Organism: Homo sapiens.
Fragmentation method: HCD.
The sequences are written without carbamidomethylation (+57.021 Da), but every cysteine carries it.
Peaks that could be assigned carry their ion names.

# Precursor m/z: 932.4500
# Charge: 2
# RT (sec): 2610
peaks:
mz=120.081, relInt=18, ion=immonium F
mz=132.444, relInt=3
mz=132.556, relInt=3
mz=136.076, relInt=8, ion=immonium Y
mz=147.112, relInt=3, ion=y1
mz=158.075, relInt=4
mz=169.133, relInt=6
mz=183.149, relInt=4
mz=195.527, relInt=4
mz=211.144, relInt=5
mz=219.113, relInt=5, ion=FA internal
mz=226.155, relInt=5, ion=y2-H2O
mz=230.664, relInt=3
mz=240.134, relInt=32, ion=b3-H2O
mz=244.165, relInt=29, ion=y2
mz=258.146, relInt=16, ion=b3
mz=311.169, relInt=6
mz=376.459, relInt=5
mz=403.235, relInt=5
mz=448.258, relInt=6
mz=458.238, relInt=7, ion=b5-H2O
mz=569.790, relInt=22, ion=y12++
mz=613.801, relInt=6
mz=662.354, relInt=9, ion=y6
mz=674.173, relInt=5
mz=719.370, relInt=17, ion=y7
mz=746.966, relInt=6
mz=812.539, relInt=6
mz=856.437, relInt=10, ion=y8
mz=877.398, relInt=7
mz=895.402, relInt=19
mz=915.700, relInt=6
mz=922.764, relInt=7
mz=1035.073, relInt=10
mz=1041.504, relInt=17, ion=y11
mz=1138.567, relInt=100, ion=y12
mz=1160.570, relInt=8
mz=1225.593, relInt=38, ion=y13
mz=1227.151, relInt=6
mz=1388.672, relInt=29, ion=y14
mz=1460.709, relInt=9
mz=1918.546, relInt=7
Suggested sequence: GSLFAYSPGGAHGMLSSPK - 0.90
Modified residues: none
Elemental formula: C83H126N22O25S
Share of listed intensity explained: 70%
Cleavages seen: 10 of 18
Protein: AT-rich interactive domain-containing protein 3A (ARID3A, Q99856)
Position in protein: 356-374
Taxon: Homo sapiens
Observed mass: 1862.885 Da
Order not fixed by the main ion series: G1-L3, F4-A5, G9-A11, M14-S17